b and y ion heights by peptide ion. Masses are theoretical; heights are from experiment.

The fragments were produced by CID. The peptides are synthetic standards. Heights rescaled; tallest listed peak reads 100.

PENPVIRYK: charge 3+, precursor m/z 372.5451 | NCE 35
147.113 3 y1
227.103 18 b2
290.184 6 y4++
310.176 4 y2
339.719 2 y5++
341.146 28 b3
388.245 24 y6++
403.730 8 b7++
438.198 44 b4
445.266 55 y7++
466.277 18 y3
485.261 7 b8++
509.788 31 y8++
537.267 7 b5
579.361 100 y4
678.430 3 y5
775.482 5 y6

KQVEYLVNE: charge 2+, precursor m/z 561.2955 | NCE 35
262.103 40 y2
356.229 7 b3
361.172 11 y3
381.213 1 b6++
430.747 10 b7++
474.256 20 y4
485.272 13 b4
487.769 12 b8++
637.319 10 y5
648.335 23 b5
761.419 29 b6
766.362 6 y6
860.488 100 b7
865.430 2 y7
974.531 22 b8

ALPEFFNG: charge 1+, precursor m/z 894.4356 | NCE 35
484.219 3 y4
558.292 8 b5
705.361 23 b6
710.314 100 y6
819.404 11 b7

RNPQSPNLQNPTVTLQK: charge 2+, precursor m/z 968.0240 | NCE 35
388.255 6 y3
454.241 3 b8++
489.303 36 y4
496.263 13 b4
518.270 1 b9++
571.332 2 y10++
575.292 3 b10++
583.295 24 b5
588.372 6 y5
623.818 5 b11++
674.342 7 b12++
676.880 2 y12++
680.347 3 b6
689.419 4 y6
720.396 2 y13++
723.876 12 b13++
774.400 9 b14++
784.426 2 y14++
786.472 51 y7
794.390 11 b7
830.942 6 b15++
832.952 1 y15++
889.973 3 y16++
894.971 21 b16++
900.515 23 y8
907.474 21 b8
1028.573 5 y9
1035.533 50 b9
1141.658 5 y10
1149.576 100 b10
1246.629 3 b11
1255.700 3 y11
1347.676 13 b12
1352.753 23 y12
1439.785 8 y13
1446.745 74 b13
1547.792 18 b14
1660.877 37 b15
1664.897 13 y15
1778.940 2 y16
1788.935 6 b16

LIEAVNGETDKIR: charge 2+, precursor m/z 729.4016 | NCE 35
227.175 11 b2
288.203 9 y2
356.218 18 b3
381.211 5 y6++
409.722 4 y7++
416.298 36 y3
427.255 29 b4
466.743 7 y8++
516.278 12 y9++
526.324 16 b5
531.325 11 y4
551.796 46 y10++
616.318 75 y11++
632.373 25 y5
640.366 7 b6
642.346 7 b12++
672.859 27 y12++
697.388 68 b7
761.415 12 y6
818.437 43 y7
826.430 4 b8
932.480 100 y8
1031.548 46 y9
1042.505 7 b10
1102.585 21 y10
1170.600 5 b11
1231.628 23 y11
1283.684 16 b12

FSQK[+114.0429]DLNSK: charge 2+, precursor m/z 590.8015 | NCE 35
234.145 22 y2
235.108 10 b2
288.653 1 y5++
303.156 1 b4++
348.188 36 y3
363.166 4 b3
409.722 4 y6++
417.211 4 b6++
461.272 78 y4
474.233 55 b7++
517.267 100 y8++
576.299 100 y5
605.304 26 b4
720.331 53 b5
818.437 88 y6
833.415 30 b6
946.495 25 y7
947.458 29 b7
1033.527 10 y8
1034.490 21 b8

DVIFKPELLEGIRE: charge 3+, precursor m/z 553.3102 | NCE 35
215.103 30 b2
302.179 4 b5++
304.162 7 y2
328.187 15 b3
358.701 11 y6++
417.246 9 y3
474.267 65 y4
475.255 17 b4
528.310 9 b9++
592.832 57 b10++
603.350 63 b5
621.342 4 b11++
665.872 98 y11++
677.884 2 b12++
716.394 9 y6
722.414 100 y12++
755.935 15 b13++
829.478 7 y7
942.529 22 b8
1055.614 11 b9

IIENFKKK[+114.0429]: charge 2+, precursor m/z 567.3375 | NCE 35
227.175 14 b2
261.156 10 y1
332.711 3 y4++
356.218 10 b3
373.216 2 b6++
389.251 10 y2
389.732 4 y5++
437.263 3 b7++
454.253 78 y6++
470.261 11 b4
510.795 100 y7++
517.346 25 y3
617.329 7 b5
664.414 13 y4
745.424 1 b6
778.457 36 y5
873.519 6 b7
907.500 51 y6
1020.584 3 y7

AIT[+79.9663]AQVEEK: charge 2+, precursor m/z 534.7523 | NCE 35
185.128 19 b2
276.155 17 y2
366.142 17 b3
405.198 19 y3
437.180 8 b4
442.692 3 y7++
499.234 17 y8++
504.266 41 y4
565.238 13 b5
632.325 44 y5
664.307 9 b6
703.362 34 y6
793.349 8 b7
884.376 100 y7
922.392 5 b8

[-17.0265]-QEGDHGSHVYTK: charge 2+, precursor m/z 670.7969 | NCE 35
248.160 11 y2
367.695 1 y6++
411.224 30 y3
416.154 11 b8++
464.735 100 y8++
510.292 13 y4
522.249 16 y9++
547.220 14 b10++
550.189 30 b5
597.744 10 b11++
607.211 15 b6
647.351 10 y5
694.243 8 b7
734.383 11 y6
791.405 42 y7
831.302 30 b8
928.464 4 y8
930.370 41 b9
1093.433 30 b10
1194.481 6 b11

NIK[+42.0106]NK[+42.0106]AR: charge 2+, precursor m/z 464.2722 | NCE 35
175.119 5 y1
228.134 18 b2
246.156 10 y2
341.698 1 b5++
350.709 16 y5++
398.240 23 b3
407.251 19 y6++
416.262 7 y3
512.283 5 b4
530.305 41 y4
682.388 7 b5
700.410 100 y5
753.425 6 b6

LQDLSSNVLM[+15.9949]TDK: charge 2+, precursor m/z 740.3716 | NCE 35
242.150 14 b2
262.140 3 y2
357.177 34 b3
363.187 18 y3
470.261 18 b4
510.223 36 y4
557.293 10 b5
619.800 1 y11++
623.307 51 y5
644.325 5 b6
683.830 10 y12++
722.375 40 y6
758.368 2 b7
836.418 21 y7
857.436 16 b8
923.450 50 y8
970.520 15 b9
1010.482 100 y9
1117.556 16 b10
1123.566 26 y10
1218.604 4 b11
1238.593 100 y11
1333.630 9 b12